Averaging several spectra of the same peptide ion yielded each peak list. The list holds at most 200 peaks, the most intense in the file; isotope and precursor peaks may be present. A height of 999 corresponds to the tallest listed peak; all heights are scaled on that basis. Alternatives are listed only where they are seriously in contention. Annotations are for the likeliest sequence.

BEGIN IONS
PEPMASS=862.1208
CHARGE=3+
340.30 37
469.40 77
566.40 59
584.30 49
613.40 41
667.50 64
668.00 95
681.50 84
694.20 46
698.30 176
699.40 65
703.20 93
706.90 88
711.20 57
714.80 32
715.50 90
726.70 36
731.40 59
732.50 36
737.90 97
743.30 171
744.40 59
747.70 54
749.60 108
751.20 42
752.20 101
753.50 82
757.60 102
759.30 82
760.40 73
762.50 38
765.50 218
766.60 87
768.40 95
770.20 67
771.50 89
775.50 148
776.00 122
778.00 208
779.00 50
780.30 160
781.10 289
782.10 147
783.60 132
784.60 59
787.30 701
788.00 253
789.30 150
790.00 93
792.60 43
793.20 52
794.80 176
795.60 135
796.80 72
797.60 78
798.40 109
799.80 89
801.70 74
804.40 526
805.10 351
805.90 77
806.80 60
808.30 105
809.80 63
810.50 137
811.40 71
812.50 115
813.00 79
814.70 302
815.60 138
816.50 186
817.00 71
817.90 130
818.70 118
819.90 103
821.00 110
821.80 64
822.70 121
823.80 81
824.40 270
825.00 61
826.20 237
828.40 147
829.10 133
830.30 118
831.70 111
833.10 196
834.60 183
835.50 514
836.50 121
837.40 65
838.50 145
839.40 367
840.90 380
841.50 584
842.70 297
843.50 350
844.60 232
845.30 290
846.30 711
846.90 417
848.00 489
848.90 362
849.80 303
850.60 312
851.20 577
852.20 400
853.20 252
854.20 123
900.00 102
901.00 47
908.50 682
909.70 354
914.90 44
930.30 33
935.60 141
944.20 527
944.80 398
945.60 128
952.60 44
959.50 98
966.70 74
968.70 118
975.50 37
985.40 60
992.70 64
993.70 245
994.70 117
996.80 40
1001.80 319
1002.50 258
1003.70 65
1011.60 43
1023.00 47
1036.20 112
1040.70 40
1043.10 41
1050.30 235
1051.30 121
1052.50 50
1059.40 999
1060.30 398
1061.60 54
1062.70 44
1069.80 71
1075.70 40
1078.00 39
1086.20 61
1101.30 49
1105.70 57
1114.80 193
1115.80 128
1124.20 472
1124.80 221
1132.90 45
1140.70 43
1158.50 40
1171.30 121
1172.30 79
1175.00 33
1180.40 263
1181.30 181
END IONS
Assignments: 765.50 = y_7 | 703.20 = y_14^2+ | 816.50 = y_16^2+ | 908.50 = y_18^2+ | 944.20 = y_19^2+ | 1001.80 = y_20^2+ | 340.30 = b_3 | 469.40 = b_4 | 698.30 = b_6 | 804.40 = b_24^3+ | 699.40 = b_6 isotope | 766.60 = y_7 isotope
Leading candidate: LLLENDASPNLATTAGHTPLHTAAR - probable
Elemental formula: C111H182N34O37 | Intensity explained: 11% | Backbone bonds with an ion: 9 of 24 | Residues the ladder does not order: S8-P9, N10-L11, A12-T18, P19-A24

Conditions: Sample: Rattus norvegicus. MS/MS fragmentation: CID. MS2 resolution: low (0.5 m/z tolerance).